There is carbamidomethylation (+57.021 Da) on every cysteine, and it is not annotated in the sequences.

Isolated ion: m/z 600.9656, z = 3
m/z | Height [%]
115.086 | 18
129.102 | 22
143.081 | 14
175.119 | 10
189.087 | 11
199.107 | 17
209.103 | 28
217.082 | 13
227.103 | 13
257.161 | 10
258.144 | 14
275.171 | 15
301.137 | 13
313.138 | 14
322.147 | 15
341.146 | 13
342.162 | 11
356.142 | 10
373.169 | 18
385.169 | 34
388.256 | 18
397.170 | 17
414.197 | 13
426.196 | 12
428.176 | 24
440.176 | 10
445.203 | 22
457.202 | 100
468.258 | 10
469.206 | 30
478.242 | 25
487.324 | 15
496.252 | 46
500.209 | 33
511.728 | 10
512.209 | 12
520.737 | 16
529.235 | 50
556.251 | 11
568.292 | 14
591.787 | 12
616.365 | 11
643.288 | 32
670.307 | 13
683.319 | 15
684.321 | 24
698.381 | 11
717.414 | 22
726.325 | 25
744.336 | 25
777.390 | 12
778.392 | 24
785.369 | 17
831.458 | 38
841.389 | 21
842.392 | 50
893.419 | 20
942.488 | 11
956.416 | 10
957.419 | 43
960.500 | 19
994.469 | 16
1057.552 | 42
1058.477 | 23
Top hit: AHSSIM[Oxidation]TPENTEVIQK (confidence 0.99)
Mods: oxidation on M6
Chemical formula: C75H125N21O28S
Theoretical neutral mass: 1799.8724 Da
Error: +1.4 ppm
Intensity explained: 38%
Bond coverage: 11 of 15
Organism: Pisum sativum
Measured neutral mass: 1799.875 Da
Residues whose order the peaks leave open: A1-H2, S3-I5, Q15-K16
Marked peaks:
- y2 +QK, 275.171
- y3 +I, 388.256
- y4 +V, 487.324
- y5 +E, 616.365
- y6 +T, 717.414
- y7 +N, 831.458
- y8 +E, 960.500
- y9 +P, 1057.552
- b2 +AH, 209.103
- b5 +SSI, 496.252
- b6 +M[Oxidation], 643.288
- b6++, 322.147
- b7 +T, 744.336
- b8 +P, 841.389
- y1-H2O, 129.102
- y2-H2O, 257.161
- y2-NH3, 258.144
- y8-H2O, 942.488
- b5-H2O, 478.242
- b7-H2O, 726.325
- b8-CH4SO, 777.390
- a5, 468.258
- int PEN, 341.146
- int PENTEV, 670.307

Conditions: The material is from Lathyrus oleraceus. The study asks how lipids move from the chloroplast envelope to the thylakoid membrane, testing for direct membrane contacts. Pea chloroplast membranes were split into inner envelope and thylakoid fractions and then separated on continuous sucrose gradients. Serial gradient fractions were profiled by proteomics to find proteins enriched in an intermediate-density membrane population. Pea chloroplasts were lysed, and membranes were separated on discontinuous then continuous sucrose gradients. Fractions were TCA-precipitated, gel-loaded and digested in-gel with trypsin. Peptides were run by nano-LC-MS/MS on a CSH C18 column with an Orbitrap Eclipse and searched with Mascot. Conditions of this sample: material: chloroplast membrane fraction; extract: sucrose gradient membrane fraction, in-gel tryptic digest. The digesting enzyme was trypsin. Data acquired on Orbitrap Eclipse.